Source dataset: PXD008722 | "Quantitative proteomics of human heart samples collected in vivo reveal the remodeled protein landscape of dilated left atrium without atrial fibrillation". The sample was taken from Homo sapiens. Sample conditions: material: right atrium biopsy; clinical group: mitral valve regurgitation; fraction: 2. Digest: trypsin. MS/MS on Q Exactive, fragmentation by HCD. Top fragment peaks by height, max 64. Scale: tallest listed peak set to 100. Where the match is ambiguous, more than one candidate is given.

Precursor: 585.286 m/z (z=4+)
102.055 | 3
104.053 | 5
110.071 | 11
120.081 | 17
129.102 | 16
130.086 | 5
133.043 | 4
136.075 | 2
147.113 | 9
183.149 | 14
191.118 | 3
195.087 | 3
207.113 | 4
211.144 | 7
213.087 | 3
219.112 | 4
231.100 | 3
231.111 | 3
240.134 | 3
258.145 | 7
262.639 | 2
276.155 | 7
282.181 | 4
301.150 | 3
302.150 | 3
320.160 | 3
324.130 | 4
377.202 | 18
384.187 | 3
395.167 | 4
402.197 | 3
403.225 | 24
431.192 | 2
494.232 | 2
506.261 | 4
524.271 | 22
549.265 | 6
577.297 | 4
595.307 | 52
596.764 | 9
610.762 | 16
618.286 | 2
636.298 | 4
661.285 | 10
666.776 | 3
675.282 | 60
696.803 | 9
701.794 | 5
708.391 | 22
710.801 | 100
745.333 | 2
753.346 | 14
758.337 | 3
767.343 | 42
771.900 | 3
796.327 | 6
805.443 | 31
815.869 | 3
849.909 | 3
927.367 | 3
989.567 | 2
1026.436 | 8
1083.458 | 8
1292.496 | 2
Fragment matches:
710.801 → b13^2
675.282 → b12^2
595.307 → y5
767.343 → b14^2
805.443 → y7
403.225 → y7^2
524.271 → y4
708.391 → y6
377.202 → y3
120.081 → F immonium
610.762 → b11^2
129.102 → y1-H2O
183.149 → internal LP-CO
110.071 → H immonium
147.113 → y1
1083.458 → b10
1026.436 → b9
276.155 → y2
211.144 → internal LP
258.145 → y2-H2O
549.265 → b5
796.327 → b7
130.086 → y1-NH3
701.794 → b13-H2O^2
104.053 → M immonium
133.043 → C(cam) immonium
395.167 → internal GHEA
506.261 → y4-H2O
282.181 → internal ALP
324.130 → internal GHE
577.297 → y5-H2O
636.298 → b6
219.112 → internal AF
102.055 → E immonium
927.367 → b8
302.150 → internal AFT-H2O
815.869 → b15^2
191.118 → internal AF-CO
758.337 → b14-H2O^2
402.197 → b4
384.187 → b4-H2O
320.160 → internal AFT
771.900 → y14^2
195.087 → internal GH
301.150 → b3
618.286 → b6-H2O
989.567 → y9
262.639 → y4^2
Call: KGDTFSC[+57.0215]MVGHEALPLAFTQ[+0.9840]K
Est. probability: 99%
Modified residues: carbamidomethylation on C7 and deamidation on Q20; Molecular formula: C103H160N26O32S2; Explained intensity: 89%; Taxon: Homo sapiens; Measured neutral mass: 2337.115 Da; Residues the ladder does not order: K1-D3